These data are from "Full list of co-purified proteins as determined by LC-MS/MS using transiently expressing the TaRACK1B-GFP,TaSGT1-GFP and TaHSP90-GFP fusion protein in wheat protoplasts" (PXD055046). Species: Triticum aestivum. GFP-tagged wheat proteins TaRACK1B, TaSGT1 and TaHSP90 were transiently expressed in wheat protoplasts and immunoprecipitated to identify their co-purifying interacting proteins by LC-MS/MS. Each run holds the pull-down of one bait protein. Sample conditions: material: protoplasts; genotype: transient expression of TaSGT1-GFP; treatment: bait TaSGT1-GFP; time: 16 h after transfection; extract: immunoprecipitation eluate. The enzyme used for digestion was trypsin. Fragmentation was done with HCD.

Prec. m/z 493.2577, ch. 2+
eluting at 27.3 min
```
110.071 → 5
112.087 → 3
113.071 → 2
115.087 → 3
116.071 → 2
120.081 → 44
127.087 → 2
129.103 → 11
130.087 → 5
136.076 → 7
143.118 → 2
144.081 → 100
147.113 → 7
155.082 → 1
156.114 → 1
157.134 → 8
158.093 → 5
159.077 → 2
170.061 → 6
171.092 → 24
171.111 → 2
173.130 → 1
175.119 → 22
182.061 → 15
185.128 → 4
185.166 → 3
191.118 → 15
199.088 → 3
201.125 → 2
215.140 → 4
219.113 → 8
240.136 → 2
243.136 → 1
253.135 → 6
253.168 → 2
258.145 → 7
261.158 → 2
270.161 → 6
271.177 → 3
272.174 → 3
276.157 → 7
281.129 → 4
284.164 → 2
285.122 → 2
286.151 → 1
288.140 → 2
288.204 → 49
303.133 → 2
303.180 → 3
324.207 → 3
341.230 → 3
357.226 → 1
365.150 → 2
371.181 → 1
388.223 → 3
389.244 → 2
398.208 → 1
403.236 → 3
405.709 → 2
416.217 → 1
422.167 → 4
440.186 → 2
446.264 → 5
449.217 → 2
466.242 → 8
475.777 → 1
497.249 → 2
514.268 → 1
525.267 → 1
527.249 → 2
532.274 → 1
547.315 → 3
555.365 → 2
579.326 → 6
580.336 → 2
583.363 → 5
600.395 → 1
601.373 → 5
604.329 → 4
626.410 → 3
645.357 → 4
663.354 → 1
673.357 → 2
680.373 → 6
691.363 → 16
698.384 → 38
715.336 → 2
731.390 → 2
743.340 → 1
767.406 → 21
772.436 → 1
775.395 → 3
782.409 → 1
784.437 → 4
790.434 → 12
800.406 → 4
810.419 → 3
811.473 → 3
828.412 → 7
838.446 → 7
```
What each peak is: 112.087 -> immonium R-NH3, 120.081 -> immonium F, 136.076 -> immonium Y, 158.093 -> y1-NH3, 175.119 -> y1, 191.118 -> a2, 219.113 -> b2, 286.151 -> y3-NH3, 303.180 -> y3, 449.217 -> y4-NH3, 466.242 -> y4, 579.326 -> y5, 663.354 -> y6-NH3, 680.373 -> y6, 767.406 -> y7, 838.446 -> y8
Leading candidate: FASTLYGAR [0.99]
Modifications: none
Theoretical neutral mass: 984.5029 Da
Precursor error: -2.1 ppm
Explained intensity: 24%
Bond coverage: 7 of 8
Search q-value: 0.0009